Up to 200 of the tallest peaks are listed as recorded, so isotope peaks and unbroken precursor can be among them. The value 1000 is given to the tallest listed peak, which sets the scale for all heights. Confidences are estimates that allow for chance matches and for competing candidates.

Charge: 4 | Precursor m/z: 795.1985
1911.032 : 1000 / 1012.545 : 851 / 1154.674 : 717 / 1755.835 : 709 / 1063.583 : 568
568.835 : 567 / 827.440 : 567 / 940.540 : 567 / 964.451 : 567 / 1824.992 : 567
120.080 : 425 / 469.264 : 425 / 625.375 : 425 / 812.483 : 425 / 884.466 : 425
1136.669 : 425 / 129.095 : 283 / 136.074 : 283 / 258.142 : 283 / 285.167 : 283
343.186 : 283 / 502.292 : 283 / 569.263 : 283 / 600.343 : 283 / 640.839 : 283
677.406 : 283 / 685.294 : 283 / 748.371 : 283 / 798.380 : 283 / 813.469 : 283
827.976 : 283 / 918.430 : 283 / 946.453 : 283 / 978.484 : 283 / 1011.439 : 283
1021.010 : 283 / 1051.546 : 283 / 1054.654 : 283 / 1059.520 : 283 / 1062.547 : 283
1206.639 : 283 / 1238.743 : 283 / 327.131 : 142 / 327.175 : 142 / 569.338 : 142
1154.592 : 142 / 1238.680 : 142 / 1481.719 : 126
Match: LKGSDVVIGALTISGLAQTDDHIAAIETLKK
Probability: 60%
Not ruled out: none found
Explained peaks:
int ISG	258.142
b_12-18(2+)	568.835
b_12-18(2+)+i	569.338
b_6	600.343
b_13-18(2+)	625.375
b_8	812.483
y_15(2+)	827.440
b_10	940.540
y_19(2+)	1012.545
b_12-18	1136.669
b_12	1154.674
y_18	1911.032

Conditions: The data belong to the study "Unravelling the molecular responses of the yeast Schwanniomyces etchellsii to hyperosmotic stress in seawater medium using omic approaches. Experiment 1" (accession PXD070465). Conditions of this sample: organism: Schwanniomyces etchellsii; strain: CECT 11406; material: yeast cells. Digestion protease: trypsin. These spectra were measured on TripleTOF 6600+.